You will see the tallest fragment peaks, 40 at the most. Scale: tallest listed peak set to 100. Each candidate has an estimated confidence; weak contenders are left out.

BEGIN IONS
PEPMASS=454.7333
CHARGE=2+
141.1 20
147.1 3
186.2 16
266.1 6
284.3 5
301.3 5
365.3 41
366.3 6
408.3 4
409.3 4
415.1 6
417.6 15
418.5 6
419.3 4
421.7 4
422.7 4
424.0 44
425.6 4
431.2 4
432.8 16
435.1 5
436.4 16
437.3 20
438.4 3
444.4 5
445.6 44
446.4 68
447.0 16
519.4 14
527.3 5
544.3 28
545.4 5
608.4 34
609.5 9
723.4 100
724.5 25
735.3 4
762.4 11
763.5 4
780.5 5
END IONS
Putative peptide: [Carbamidomethyl]-KDGADFAK (prob. 35%)
Ion assignments:
723.4: y7
445.6: prec-H2O++
365.3: y3
608.4: y6
544.3: b5
724.5: y7 M+1
186.2: b1
762.4: b7
609.5: y6 M+1
366.3: y3 M+1
284.3: b2-NH3
301.3: b2
527.3: b5-NH3
545.4: b5 M+1
763.5: b7 M+1
147.1: y1

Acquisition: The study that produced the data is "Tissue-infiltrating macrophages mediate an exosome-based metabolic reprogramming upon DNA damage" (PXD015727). The sample was taken from Mus musculus. Sample details: run type: fraction series; material: bone marrow-derived macrophage conditioned medium; medium: serum-free medium; time: 24 hours culture; extract: SDS-PAGE gel slices, in-gel trypsin digest. The digesting enzyme was trypsin. Data acquired on LTQ Orbitrap. MS2 resolution: low (0.5 m/z tolerance).